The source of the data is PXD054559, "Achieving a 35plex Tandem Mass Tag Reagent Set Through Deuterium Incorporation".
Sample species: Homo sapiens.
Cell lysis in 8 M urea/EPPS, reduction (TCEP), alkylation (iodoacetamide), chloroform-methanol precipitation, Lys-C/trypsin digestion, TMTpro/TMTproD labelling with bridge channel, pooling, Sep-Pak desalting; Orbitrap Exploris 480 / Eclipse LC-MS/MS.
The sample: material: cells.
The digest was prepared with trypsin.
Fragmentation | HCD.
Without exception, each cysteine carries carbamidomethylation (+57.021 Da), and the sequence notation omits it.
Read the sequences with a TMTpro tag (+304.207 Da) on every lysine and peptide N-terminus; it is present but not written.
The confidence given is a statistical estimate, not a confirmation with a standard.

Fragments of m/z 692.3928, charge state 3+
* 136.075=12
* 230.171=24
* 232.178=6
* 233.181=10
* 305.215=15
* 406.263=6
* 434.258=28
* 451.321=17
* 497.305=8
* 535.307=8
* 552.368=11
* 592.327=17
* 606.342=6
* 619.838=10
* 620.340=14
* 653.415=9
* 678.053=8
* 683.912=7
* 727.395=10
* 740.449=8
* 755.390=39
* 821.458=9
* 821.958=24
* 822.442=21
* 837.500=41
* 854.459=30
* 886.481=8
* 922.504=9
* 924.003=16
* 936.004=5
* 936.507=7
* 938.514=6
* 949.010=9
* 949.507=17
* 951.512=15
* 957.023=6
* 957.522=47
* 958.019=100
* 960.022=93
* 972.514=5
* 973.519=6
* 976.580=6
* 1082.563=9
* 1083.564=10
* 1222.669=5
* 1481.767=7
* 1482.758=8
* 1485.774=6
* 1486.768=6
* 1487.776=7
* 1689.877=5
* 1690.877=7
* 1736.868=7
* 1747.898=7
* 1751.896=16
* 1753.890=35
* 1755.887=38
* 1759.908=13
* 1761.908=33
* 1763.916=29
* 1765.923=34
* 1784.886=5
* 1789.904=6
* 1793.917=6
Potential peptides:
1. ETGYVVERPSTTK (confidence 0.99)
Mods: only the fixed ones; Calculated monoisotopic mass: 2074.1556 Da; Share of listed intensity explained: 30%; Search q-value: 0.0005; From protein: Bcl-2-associated transcription factor 1 (BCLAF1, Q9NYF8); Protein positions: 463-475; Organism: Homo sapiens; Observed mass: 2074.157 Da
Assignments: {"imm(Y)": 136.075, "cleaved tag": 305.215, "a1": 406.263, "b1": 434.258, "y1": 451.321, "y6²⁺": 497.305, "b2": 535.307, "y2": 552.368, "b3": 592.327, "b8²⁺": 619.838, "b8²⁺ 13C": 620.340, "y3": 653.415, "a4": 727.395, "y4": 740.449, "b4": 755.390, "y12²⁺": 821.458, "y5": 837.500, "b5": 854.459, "y6-NH3": 976.580, "b7": 1082.563, "b7 13C": 1083.564}